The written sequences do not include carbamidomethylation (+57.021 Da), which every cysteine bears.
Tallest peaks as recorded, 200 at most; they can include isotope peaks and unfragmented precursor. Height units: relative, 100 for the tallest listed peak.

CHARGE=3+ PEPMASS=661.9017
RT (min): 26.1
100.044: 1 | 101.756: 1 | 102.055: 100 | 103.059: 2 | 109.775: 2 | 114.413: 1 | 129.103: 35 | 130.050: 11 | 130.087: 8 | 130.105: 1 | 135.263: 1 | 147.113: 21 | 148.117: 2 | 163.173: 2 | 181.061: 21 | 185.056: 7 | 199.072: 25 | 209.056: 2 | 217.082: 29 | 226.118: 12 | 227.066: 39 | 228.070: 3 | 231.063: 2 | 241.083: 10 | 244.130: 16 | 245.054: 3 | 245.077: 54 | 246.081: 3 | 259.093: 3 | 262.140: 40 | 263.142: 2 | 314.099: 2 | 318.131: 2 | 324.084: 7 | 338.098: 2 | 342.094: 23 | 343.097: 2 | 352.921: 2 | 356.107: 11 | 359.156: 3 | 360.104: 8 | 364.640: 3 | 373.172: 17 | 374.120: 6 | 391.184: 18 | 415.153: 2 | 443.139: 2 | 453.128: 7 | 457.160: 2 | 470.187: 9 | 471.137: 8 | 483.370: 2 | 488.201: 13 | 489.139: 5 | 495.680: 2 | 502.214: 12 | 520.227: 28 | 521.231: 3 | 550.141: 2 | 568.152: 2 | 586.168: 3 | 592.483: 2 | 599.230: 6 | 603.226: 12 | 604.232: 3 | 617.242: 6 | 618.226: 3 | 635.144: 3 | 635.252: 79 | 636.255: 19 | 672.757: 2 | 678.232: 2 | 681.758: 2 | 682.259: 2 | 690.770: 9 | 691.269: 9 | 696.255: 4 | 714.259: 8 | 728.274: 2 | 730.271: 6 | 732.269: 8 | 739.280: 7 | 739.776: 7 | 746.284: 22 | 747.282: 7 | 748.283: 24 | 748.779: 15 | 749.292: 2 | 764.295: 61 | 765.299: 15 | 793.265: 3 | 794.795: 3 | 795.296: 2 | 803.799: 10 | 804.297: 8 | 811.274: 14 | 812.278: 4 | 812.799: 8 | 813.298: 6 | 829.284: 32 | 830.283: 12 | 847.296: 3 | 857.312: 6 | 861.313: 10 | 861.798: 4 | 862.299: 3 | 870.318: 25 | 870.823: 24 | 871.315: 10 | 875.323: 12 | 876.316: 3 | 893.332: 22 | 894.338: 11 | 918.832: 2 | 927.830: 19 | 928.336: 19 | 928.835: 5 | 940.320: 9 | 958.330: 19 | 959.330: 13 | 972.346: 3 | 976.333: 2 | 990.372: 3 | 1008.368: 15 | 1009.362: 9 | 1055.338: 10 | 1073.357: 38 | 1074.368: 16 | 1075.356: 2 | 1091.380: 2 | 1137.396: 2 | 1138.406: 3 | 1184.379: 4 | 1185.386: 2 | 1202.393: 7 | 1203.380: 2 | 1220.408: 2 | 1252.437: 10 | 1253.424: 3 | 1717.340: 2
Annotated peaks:
ion	m/z
y1 +K	147.113
y2 +D	262.140
y3 +E	391.184
y4 +E	520.227
y5 +D	635.252
y5^2	318.131
y6 +E	764.295
y7 +E	893.332
y8 +D	1008.368
y9 +E	1137.396
y10 +D	1252.437
y11^2 +K	690.770
y12^2 +D	748.283
y13^2 +E	812.799
y14^2 +D	870.318
y15^2 +D	927.830
b2 +ED	245.077
b3 +D	360.104
b4 +E	489.139
b6 +DK	732.269
b7 +D	847.296
b8 +E	976.333
b9 +D	1091.380
b10 +E	1220.408
b14^2	861.798
y1-H2O	129.103
y1-NH3	130.087
y2-H2O	244.130
y3-H2O	373.172
y4-H2O	502.214
y5-H2O	617.242
y5-NH3	618.226
y6-H2O	746.284
y7-H2O	875.323
y7-NH3	876.316
y8-H2O^2	495.680
y11-H2O^2	681.758
y12-H2O^2	739.280
y13-H2O^2	803.799
y14-H2O^2	861.313
y15-H2O^2	918.832
b2-H2O	227.066
b3-H2O	342.094
b4-H2O	471.137
b5-H2O	586.168
b6-H2O	714.259
b7-H2O	829.284
b7-H2O^2	415.153
b8-H2O	958.330
b9-H2O	1073.357
b10-H2O	1202.393
b10-NH3	1203.380
a1	102.055
a2	217.082
DD internal	231.063
EE-H2O internal	241.083
EE internal	259.093
EDE-H2O internal	356.107
DKD internal	359.156
EDE internal	374.120
DEDK internal	488.201
a1 iso1	103.059
y1-H2O iso1	130.105
y1 iso1	148.117
b2-H2O iso1	228.070
b2 iso1	246.081
y2 iso1	263.142
b3-H2O iso1	343.097
y4 iso1	521.231
y5 iso1	636.255
y11-H2O^2 iso1	682.259
y11^2 iso1	691.269
y12-H2O^2 iso1	739.776
y6-H2O iso1	747.282
y12^2 iso1	748.779
y6 iso1	765.299
y13-H2O^2 iso1	804.297
y13^2 iso1	813.298
b7-H2O iso1	830.283
b14^2 iso1	862.299
y14^2 iso1	870.823
y7 iso1	894.338
y15^2 iso1	928.336
y15^2 iso2	928.835
b8-H2O iso1	959.330
y8 iso1	1009.362
b9-H2O iso1	1074.368
y9 iso1	1138.406
Top candidate: EDDEDKDEDEEDEEDK
Conf.: 99%
Mods: none
Theoretical neutral mass: 1982.6872 Da
Mass error: -2.0 ppm
Intensity explained: 83%
Protein match: Calreticulin (CALR, P27797)
Position in protein: 386-401
Protein's organism: Homo sapiens
Stretches of unproven order: none

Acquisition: The specimen is from Homo sapiens. Experimental condition: method: Q Exactive, LC-MS/MS. The proteins had been digested by trypsin. Tandem mass spectra were obtained by HCD.